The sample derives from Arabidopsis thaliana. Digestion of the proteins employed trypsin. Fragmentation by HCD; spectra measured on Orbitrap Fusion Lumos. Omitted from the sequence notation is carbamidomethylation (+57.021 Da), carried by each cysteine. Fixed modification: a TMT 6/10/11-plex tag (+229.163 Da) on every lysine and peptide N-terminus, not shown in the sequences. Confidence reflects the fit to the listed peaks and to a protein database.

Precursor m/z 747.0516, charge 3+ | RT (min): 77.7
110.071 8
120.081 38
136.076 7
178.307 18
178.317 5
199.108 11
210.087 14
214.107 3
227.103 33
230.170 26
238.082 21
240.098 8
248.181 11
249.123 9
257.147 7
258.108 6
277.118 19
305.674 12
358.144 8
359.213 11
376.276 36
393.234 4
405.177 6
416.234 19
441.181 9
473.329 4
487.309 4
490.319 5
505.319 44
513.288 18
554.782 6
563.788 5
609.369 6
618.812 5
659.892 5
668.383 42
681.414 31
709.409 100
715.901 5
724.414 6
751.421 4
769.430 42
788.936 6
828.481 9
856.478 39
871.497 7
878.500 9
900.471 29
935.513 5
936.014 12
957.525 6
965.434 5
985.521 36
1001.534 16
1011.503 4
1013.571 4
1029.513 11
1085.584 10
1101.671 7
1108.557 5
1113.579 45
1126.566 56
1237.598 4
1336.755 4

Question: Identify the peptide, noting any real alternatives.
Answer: EGPPVFEQPEMTYEK (confidence 0.99)

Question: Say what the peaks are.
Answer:
- 120.081: Imm-F
- 136.076: Imm-Y
- 199.108: int PE-28
- 227.103: int PE
- 230.170: cleaved tag
- 240.098: int EQ-18
- 249.123: int FE-28
- 258.108: int EQ
- 277.118: int FE
- 358.144: int PEM
- 359.213: b1
- 376.276: y1
- 405.177: int FEQ
- 416.234: b2
- 487.309: y2-18
- 505.319: y2
- 513.288: b3
- 554.782: y7-18^2+
- 563.788: y7^2+
- 618.812: y8-18^2+
- 668.383: y3
- 681.414: a5
- 709.409: b5
- 751.421: y4-18
- 769.430: y4
- 828.481: a6
- 856.478: b6
- 900.471: y5
- 957.525: a7
- 985.521: b7
- 1011.503: y6-18
- 1029.513: y6
- 1085.584: a8
- 1108.557: y7-18
- 1113.579: b8
- 1126.566: y7
- 1237.598: y8-17

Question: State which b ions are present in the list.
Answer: b1, b2, b3, b5, b6, b7 and b8.

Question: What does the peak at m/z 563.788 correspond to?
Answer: m/z 563.788 is labelled y7^2+, which refers to the last 7 residues (PEMTYEK), charge 2+.

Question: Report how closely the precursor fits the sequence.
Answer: The expected m/z is 747.0501, making the error +2.0 ppm.